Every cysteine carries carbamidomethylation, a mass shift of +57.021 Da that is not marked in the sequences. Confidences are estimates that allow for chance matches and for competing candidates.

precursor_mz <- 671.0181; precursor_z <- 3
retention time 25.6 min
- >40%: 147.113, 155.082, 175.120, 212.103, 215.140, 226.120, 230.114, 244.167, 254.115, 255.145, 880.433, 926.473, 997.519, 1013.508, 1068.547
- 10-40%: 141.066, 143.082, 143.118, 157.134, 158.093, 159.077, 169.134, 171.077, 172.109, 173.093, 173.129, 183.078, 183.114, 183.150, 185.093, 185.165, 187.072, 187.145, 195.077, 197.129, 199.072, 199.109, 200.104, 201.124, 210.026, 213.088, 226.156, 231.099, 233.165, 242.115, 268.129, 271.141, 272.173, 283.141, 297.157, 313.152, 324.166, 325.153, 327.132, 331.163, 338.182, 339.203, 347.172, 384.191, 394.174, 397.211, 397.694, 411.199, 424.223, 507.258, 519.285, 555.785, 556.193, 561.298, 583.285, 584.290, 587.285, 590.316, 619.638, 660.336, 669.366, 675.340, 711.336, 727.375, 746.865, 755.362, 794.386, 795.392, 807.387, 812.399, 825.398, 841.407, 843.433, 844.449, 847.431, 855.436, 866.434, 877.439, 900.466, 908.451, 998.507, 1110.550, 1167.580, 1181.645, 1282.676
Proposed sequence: QAAASATQTIAAAQHASSTPK
Confidence: 99%
Runners-up: none in contention
Elemental formula: C83H139N27O31
Precursor mass error: +9.7 ppm
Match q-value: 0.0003
Organism: Cavia porcellus
Observed mass: 2010.032 Da
Stretches of unproven order: Q1-A2, A4-Q8, T9-I10, A16-T19
Annotation:
147.113  y1+ +K
244.167  y2+ +P
590.316  y6+
727.375  y7+ +H
855.436  y8+ +Q
926.473  y9+ +A
997.519  y10+ +A
1068.547  y11+ +A
1282.676  y13+ +TI
200.104  b2+ +QA
271.141  b3+ +A
226.156  y2-H2O+
183.078  b2-NH3+
254.115  b3-NH3+
324.166  b4-H2O+
325.153  b4-NH3+
411.199  b5-H2O+
583.285  b7-H2O+
812.399  b9-H2O+
825.398  b18-NH3++
172.109  a2+
212.103  internal-AAS-H2O
230.114  internal-AAS
313.152  internal-TQT-H2O
331.163  internal-TQT

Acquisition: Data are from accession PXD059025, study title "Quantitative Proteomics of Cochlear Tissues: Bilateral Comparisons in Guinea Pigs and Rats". Species in the dataset: Rattus norvegicus and Cavia porcellus. Sample conditions: run type: fraction series; material: cochlea (whole tissue); health: healthy; extract: SDS-PAGE in-gel trypsin digest; fraction: gel slice 2. The protease here was trypsin. Instrument: Q Exactive, HCD.